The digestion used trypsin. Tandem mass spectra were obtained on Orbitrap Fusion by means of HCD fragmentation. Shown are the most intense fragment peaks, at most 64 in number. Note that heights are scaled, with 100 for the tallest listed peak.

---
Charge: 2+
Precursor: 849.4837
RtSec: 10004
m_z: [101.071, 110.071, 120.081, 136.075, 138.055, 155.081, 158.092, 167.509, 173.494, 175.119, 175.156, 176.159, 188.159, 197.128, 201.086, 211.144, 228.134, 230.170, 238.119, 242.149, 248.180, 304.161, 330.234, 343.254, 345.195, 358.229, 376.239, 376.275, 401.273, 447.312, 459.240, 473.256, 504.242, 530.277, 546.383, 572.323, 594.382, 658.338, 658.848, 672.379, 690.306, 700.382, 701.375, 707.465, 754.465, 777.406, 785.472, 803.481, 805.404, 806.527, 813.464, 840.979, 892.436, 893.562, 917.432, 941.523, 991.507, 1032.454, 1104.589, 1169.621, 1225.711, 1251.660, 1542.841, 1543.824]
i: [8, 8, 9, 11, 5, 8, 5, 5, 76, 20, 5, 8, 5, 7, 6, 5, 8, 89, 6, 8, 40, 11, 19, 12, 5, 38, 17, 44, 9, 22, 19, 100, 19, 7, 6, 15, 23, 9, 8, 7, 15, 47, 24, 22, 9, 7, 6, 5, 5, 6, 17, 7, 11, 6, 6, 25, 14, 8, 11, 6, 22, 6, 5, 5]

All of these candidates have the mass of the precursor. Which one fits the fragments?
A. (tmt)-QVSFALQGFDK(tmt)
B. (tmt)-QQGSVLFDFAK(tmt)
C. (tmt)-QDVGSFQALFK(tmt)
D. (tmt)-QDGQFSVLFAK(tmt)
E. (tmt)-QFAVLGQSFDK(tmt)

D, peptide (tmt)-QDGQFSVLFAK(tmt). How many b and y ions does each candidate match? 2 for A, 6 for B, 7 for C, 16 for D and 2 for E.

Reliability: high, 99%
Fragment assignments: 101.071 is imm(Q); 120.081 is imm(F); 230.170 is tag ion; 330.234 is a1; 358.229 is b1; 376.275 is y1; 447.312 is y2; 473.256 is b2; 530.277 is b3; 594.382 is y3; 658.338 is b4; 707.465 is y4; 777.406 is a5; 805.404 is b5; 806.527 is y5; 840.979 is precursor-NH3++; 892.436 is b6; 893.562 is y6; 991.507 is b7; 1104.589 is b8; 1225.711 is y9; 1251.660 is b9